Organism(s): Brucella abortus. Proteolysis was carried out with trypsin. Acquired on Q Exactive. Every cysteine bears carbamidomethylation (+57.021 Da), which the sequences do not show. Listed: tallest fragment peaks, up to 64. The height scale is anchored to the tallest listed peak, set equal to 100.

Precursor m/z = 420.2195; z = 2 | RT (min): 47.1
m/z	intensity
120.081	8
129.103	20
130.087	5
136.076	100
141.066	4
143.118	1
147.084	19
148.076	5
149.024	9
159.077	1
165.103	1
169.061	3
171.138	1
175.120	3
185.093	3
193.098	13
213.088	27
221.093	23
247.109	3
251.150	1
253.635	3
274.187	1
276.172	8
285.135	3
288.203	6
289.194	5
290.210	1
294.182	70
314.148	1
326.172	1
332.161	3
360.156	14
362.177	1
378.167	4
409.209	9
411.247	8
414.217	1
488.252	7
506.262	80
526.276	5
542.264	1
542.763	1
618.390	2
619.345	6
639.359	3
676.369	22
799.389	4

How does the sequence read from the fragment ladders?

The uncharged mass of the precursor at m/z 420.2195 (2+) is 838.424 Da.

y series (read from the C-terminus; start 19.018, water plus a proton):
y2 294.182: +275.164 = possibly F + K (order not shown)
y3 409.209: +115.027 = D
y4 506.262: +97.053 = P
y5 619.345: +113.083 = L/I
y6 676.369: +57.024 = G
MH+ minus the last y ion: 163.06 = Y

These steps get as far as YGLPD[275.164 Da], leaving the gaps open. Read L as L or I.

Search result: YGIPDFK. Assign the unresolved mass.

FK weighs 275.163, for the gap of 275.164.
Peptide mass: 838.423 Da (calculated).

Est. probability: 99%
Annotation: 120.08 = imm(F), 129.10 = y1-H2O, 130.09 = y1-NH3, 136.08 = imm(Y), 185.09 = internal-PD-CO, 193.10 = a2, 213.09 = internal-PD, 221.09 = b2, 253.64 = y4^2, 276.17 = y2-H2O, 294.18 = y2, 326.17 = internal-IPD, 360.16 = internal-PDF, 409.21 = y3, 488.25 = y4-H2O, 506.26 = y4, 619.35 = y5, 676.37 = y6